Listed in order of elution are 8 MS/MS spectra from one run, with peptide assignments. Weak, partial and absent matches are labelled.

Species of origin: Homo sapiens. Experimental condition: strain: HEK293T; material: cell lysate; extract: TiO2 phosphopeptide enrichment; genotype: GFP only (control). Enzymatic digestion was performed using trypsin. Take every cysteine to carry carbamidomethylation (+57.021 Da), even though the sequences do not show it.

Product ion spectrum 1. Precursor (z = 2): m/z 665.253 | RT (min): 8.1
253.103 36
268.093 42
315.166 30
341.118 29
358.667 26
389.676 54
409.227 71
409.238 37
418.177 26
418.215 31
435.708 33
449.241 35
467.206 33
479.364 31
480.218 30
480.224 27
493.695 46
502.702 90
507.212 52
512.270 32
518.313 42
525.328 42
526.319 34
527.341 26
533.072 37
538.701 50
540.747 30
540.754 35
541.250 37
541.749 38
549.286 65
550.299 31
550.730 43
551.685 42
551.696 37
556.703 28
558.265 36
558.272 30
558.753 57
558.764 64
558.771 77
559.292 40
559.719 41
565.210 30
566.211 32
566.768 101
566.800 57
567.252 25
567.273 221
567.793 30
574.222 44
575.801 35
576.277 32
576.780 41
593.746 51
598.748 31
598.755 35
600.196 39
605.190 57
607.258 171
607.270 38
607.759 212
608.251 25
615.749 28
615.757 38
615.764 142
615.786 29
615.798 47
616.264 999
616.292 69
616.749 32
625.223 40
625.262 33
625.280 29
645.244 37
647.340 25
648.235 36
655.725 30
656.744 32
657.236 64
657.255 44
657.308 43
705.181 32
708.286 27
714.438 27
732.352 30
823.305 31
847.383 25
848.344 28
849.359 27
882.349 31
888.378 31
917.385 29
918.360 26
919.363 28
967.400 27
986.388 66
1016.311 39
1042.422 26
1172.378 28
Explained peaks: 409.227 [y3 +PHR]; 848.344 [y7]; 551.685 [y9^2 +SS(+79.97)]; 315.166 [b3 +LNS]; 549.286 [y5-H3PO4]; 502.702 [y9-H3PO4^2]; 559.719 [y10-H3PO4^2]; 600.196 [y10-NH3^2]; 823.305 [b8-H3PO4]; 616.264 [precursor-H3PO4^2]; 656.744 [precursor-NH3^2]
Suggested sequence: LNSS(+79.97)NSAS(+79.97)PHR (fair, 70%); else LNS(+79.97)SNSAS(+79.97)PHR (speculative, 20%); else LNSSNS(+79.97)AS(+79.97)PHR (speculative, 5%)
Protein: E3 SUMO-protein ligase RanBP2 (RANBP2, P49792)

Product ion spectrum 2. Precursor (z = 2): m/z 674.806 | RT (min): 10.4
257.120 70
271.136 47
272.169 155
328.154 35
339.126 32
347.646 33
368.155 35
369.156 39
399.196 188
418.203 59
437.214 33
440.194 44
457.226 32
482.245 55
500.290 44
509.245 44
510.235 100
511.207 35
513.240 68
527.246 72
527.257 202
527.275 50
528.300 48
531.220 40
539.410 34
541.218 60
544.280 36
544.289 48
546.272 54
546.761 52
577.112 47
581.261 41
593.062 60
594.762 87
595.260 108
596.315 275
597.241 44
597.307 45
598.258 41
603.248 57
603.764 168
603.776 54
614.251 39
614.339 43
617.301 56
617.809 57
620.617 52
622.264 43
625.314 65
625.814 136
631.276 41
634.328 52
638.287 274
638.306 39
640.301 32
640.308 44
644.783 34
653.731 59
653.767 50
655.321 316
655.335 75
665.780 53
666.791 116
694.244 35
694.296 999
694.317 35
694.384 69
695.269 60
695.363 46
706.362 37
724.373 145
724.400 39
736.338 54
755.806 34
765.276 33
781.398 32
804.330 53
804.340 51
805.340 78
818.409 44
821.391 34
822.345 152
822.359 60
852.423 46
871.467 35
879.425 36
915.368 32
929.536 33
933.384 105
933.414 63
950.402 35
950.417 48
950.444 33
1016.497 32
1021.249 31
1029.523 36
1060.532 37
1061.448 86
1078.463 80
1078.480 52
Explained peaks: 272.169 [y2 +PR]; 597.241 [y5 +SAS(+79.97)]; 694.296 [y6 +P]; 347.646 [y6^2]; 822.345 [y7 +Q]; 950.402 [y8 +Q]; 1078.463 [y9 +Q]; 603.764 [y10^2 +Q]; 271.136 [b3 +AAQ]; 399.196 [b4 +Q]; 527.257 [b5 +Q]; 655.321 [b6 +Q]; 596.315 [y6-H3PO4]; 724.373 [y7-H3PO4]; 804.340 [y7-H2O]; 852.423 [y8-H3PO4]; 933.384 [y8-NH3]; 1061.448 [y9-NH3]; 531.220 [y9-NH3^2]; 594.762 [y10-H2O^2]; 595.260 [y10-NH3^2]; 509.245 [b5-H2O]; 510.235 [b5-NH3]; 638.287 [b6-NH3]; 821.391 [b8-H2O]; 822.359 [b8-NH3]; 625.814 [precursor-H3PO4^2]; 513.240 [int QQQQ]
Suggested sequence: AAQQQQPSAS(+79.97)PR (good, 95%); else AAQQQQPS(+79.97)ASPR (speculative, 5%)
Protein: Protein polybromo-1 (PBRM1, Q86U86)

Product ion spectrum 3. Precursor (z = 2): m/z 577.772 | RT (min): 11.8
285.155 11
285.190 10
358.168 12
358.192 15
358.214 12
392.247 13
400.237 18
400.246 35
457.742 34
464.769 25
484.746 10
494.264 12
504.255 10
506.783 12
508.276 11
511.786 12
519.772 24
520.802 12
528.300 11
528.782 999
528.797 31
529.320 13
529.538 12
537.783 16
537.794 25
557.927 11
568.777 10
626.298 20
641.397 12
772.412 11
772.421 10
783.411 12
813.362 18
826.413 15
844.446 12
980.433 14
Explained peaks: 813.362 [y6]; 285.155 [b4]; 980.433 [b10]; 400.246 [y3-H3PO4]; 358.192 [y6-H3PO4^2]; 772.412 [y7-H3PO4]; 457.742 [y9-H3PO4^2]; 528.782 [precursor-H3PO4^2]
Suggested sequence: AAAAGSLDRS(+79.97)R (fair, 80%); else AAAAGS(+79.97)LDRSR (speculative, 20%)
Protein: Inner nuclear membrane protein Man1 (LEMD3, Q9Y2U8)

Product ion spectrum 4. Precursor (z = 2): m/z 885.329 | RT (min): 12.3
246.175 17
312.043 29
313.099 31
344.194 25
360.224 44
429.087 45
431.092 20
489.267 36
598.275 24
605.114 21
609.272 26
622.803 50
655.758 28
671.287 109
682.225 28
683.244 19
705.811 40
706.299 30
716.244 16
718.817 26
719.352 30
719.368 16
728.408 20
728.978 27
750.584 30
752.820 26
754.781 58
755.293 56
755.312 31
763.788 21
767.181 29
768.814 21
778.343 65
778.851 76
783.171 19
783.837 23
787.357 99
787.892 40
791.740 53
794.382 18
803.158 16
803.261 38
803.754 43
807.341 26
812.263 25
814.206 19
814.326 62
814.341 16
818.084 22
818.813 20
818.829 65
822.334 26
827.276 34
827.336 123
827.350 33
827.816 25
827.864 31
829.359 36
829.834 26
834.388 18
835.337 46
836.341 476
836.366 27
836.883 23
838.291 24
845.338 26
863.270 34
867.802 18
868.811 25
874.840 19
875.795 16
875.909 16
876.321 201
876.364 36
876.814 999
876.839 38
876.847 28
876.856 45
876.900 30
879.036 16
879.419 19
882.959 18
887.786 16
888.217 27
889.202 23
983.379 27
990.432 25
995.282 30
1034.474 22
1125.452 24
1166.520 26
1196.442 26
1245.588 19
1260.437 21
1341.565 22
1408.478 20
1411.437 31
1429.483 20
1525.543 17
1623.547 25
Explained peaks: 360.224 [y3 +NVK]; 489.267 [y4 +E]; 719.352 [y6 +TE]; 834.388 [y7 +D]; 1341.565 [y11]; 671.287 [y11^2]; 754.781 [y12^2 +S(+79.97)]; 429.087 [b3 +CTS(+79.97)]; 682.225 [b5 +PR]; 1623.547 [b13]; 812.263 [b13^2]; 983.379 [y8-H2O]; 990.432 [y9-H3PO4]; 705.811 [y12-H3PO4^2]; 838.291 [b7-H3PO4]; 1525.543 [b13-H3PO4]; 803.261 [b13-H2O^2]; 803.754 [b13-NH3^2]; 836.341 [precursor-H3PO4^2]; 876.321 [precursor-H2O^2]; 876.814 [precursor-NH3^2]
Suggested sequence: CTS(+79.97)PRSS(+79.97)DTEENVK (tentative, 60%); else CTS(+79.97)PRS(+79.97)SDTEENVK (speculative, 35%)
Protein: Myc proto-oncogene protein (MYC, P01106)

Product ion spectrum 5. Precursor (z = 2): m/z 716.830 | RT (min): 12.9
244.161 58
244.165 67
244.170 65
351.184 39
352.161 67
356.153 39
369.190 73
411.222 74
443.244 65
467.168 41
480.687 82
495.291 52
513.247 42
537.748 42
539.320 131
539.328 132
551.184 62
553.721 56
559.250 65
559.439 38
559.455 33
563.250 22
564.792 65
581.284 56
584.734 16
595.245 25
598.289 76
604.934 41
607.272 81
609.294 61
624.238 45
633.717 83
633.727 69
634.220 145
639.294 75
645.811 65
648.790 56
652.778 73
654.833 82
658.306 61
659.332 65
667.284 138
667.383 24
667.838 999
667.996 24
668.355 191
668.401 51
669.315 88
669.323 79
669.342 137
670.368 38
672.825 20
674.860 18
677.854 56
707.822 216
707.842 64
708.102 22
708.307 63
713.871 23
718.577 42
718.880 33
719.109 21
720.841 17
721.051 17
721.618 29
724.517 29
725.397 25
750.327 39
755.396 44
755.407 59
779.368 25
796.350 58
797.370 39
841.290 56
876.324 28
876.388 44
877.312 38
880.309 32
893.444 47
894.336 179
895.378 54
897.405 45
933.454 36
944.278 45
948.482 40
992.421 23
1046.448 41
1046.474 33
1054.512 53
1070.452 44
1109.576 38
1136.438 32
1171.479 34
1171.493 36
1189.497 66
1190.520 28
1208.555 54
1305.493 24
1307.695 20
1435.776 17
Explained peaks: 244.165 [y2 +PK]; 539.320 [y5 +PPT]; 668.355 [y6 +E]; 755.396 [y7 +S]; 652.778 [y12^2]; 467.168 [b4]; 894.336 [b8]; 1189.497 [b11 +PPT]; 595.245 [b11^2]; 948.482 [y9-H2O]; 369.190 [b4-H3PO4]; 796.350 [b8-H3PO4]; 876.324 [b8-H2O]; 877.312 [b8-NH3]; 1171.479 [b11-H2O]; 667.838 [precursor-H3PO4^2]; 707.822 [precursor-H2O^2]; 708.307 [precursor-NH3^2]
Suggested sequence: KGNS(+79.97)PNSEPPTPK (good, 95%)
Protein: Protein PRRC2A (PRRC2A, P48634)

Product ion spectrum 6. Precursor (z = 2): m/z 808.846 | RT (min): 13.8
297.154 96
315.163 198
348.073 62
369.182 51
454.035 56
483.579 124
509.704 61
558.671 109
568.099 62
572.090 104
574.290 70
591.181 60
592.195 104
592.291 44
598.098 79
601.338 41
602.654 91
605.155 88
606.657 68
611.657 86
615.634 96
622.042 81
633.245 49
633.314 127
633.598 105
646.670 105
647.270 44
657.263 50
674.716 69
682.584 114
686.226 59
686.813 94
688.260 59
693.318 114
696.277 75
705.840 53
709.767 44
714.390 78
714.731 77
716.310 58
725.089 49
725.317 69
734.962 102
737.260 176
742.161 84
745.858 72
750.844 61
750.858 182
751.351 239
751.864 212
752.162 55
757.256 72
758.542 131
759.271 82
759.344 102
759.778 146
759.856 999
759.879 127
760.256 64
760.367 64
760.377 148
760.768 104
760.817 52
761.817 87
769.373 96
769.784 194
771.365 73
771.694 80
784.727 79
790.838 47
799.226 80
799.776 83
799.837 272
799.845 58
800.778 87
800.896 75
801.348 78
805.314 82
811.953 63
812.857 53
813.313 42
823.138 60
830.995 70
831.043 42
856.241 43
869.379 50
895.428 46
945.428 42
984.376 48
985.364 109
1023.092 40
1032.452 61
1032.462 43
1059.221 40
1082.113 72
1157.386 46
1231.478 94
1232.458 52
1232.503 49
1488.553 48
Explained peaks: 633.314 [y5]; 1231.478 [y10]; 1488.553 [y13 +ADA]; 315.163 [b3 +KAD]; 574.290 [b6 +ATS]; 984.376 [b9 +S(+79.97)QD]; 657.263 [b12^2 +SEL]; 945.428 [y8-H3PO4]; 1032.462 [y9-H3PO4]; 297.154 [b3-H2O]; 369.182 [b4-NH3]; 771.365 [b8-H3PO4]; 759.856 [precursor-H3PO4^2]; 799.837 [precursor-H2O^2]
Suggested sequence: KADATSS(+79.97)QDSELER (good, 85%); else KADATS(+79.97)SQDSELER (speculative, 10%)
Protein: Protein phosphatase EYA3 (EYA3, Q99504)

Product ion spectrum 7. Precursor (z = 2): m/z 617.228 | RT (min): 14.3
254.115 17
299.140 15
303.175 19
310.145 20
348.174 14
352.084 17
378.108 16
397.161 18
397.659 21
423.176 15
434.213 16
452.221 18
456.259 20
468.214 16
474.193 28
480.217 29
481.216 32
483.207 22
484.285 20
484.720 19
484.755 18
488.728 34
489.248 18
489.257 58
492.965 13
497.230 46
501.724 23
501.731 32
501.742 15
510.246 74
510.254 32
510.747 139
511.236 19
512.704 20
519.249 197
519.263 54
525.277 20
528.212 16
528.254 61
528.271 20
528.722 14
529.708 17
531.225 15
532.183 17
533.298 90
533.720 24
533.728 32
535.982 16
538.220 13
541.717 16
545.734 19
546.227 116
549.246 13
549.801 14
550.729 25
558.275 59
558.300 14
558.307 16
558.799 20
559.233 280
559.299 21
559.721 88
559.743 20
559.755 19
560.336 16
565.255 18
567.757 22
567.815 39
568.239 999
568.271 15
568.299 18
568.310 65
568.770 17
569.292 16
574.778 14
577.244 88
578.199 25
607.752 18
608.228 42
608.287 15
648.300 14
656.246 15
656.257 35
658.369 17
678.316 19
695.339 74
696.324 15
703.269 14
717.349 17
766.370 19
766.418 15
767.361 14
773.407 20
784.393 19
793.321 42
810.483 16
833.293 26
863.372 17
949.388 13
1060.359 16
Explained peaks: 303.175 [y2 +QR]; 489.257 [y3 +W]; 656.257 [y4 +S(+79.97)]; 793.321 [y5 +H]; 397.161 [y5^2]; 483.207 [y7^2 +TA]; 533.728 [y8^2 +T]; 578.199 [b5]; 558.275 [y4-H3PO4]; 695.339 [y5-H3PO4]; 348.174 [y5-H3PO4^2]; 766.370 [y6-H3PO4]; 434.213 [y7-H3PO4^2]; 474.193 [y7-H2O^2]; 480.217 [b5-H3PO4]; 833.293 [b7-H3PO4]; 568.239 [precursor-H3PO4^2]; 608.228 [precursor-H2O^2]
Suggested sequence: S(+79.97)TTAHS(+79.97)WQR (good, 95%)
Protein: G patch domain-containing protein 8 (GPATCH8, Q9UKJ3)

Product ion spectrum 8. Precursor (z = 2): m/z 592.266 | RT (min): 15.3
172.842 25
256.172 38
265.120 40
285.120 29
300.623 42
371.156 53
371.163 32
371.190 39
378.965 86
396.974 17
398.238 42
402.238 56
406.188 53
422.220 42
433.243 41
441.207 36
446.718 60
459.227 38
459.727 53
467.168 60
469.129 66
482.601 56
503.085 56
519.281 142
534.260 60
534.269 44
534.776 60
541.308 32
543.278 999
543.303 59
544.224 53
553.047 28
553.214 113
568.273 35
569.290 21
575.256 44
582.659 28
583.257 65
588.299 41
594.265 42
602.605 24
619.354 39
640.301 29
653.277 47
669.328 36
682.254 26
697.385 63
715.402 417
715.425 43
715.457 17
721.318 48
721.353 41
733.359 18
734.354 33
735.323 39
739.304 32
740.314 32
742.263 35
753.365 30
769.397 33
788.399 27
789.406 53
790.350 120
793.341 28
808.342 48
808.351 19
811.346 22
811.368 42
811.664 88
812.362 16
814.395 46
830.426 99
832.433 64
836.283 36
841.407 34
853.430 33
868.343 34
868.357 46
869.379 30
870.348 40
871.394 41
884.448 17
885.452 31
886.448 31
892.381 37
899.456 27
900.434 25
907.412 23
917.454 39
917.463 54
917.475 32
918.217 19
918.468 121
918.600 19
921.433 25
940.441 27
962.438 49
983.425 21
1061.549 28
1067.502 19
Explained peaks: 519.281 [y4]; 715.402 [y6 +PV]; 830.426 [y7 +D]; 917.454 [y8 +S]; 459.227 [y8^2]; 469.129 [b4]; 697.385 [y6-H2O]; 899.456 [y8-H2O]; 900.434 [y8-NH3]; 371.156 [b4-H3PO4]; 811.346 [b8-H3PO4]; 543.278 [precursor-H3PO4^2]; 583.257 [precursor-H2O^2]; 569.290 [int PVEDK]
Suggested sequence: S(+79.97)VSDPVEDKK (firm, 99%)
Protein: Biorientation of chromosomes in cell division protein 1-like 1 (BOD1L1, Q8NFC6)